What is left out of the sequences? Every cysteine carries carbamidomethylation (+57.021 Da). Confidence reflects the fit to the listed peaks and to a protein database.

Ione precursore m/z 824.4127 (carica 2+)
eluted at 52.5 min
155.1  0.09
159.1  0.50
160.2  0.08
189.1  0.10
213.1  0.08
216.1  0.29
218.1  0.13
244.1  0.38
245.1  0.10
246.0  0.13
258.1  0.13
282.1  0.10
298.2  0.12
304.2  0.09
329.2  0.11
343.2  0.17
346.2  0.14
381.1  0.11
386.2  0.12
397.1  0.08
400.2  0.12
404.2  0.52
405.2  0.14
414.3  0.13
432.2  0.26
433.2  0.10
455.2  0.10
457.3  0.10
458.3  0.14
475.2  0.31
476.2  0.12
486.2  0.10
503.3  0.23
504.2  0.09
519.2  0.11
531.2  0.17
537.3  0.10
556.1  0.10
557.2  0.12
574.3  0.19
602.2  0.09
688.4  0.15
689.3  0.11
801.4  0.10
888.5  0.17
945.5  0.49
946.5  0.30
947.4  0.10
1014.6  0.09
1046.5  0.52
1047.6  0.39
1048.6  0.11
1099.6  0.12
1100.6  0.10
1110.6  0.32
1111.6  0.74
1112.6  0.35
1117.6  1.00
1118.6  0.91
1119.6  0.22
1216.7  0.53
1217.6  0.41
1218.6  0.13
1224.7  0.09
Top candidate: GMGWVATGSLNVEQAK (99%)
Mods: none
Formula: C71H114N20O23S
Mass error: +1.3 ppm
Cleavages seen: 12 of 15
Protein: Nebulin-related-anchoring protein (NRAP, Q86VF7)
Residues: 935-950
Protein's organism: Homo sapiens
Neutral mass: 1646.811 Da
Residues the ladder does not order: G1-M2, Q14-K16
Fragment assignments: 159.1: W immonium; 189.1: b2; 218.1: y2 or a3; 246.0: b3; 329.2: y3-NH3; 346.2: y3; 404.2: a4; 432.2: b4; 433.2: b4 M+1; 457.3: y4-H2O; 458.3: y4-NH3; 475.2: y4; 476.2: y4 M+1; 503.3: a5; 531.2: b5; 574.3: y5; 602.2: b6; 688.4: y6; 801.4: y7; 888.5: y8; 945.5: y9; 946.5: y9 M+1; 1046.5: y10; 1047.6: y10 M+1; 1099.6: y11-H2O; 1117.6: y11; 1216.7: y12; 1217.6: y12 M+1

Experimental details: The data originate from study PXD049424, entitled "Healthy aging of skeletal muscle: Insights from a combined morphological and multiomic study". Species: Homo sapiens. Experimental condition: material: skeletal muscle biopsy; clinical group: healthy (no neuromuscular disorder); extract: whole tissue protein lysate, tryptic digest. Peptides were produced with trypsin as the protease. Instrument and fragmentation method: Orbitrap Fusion Lumos, HCD. Fragments were measured at unit resolution, so match them within 0.5 m/z.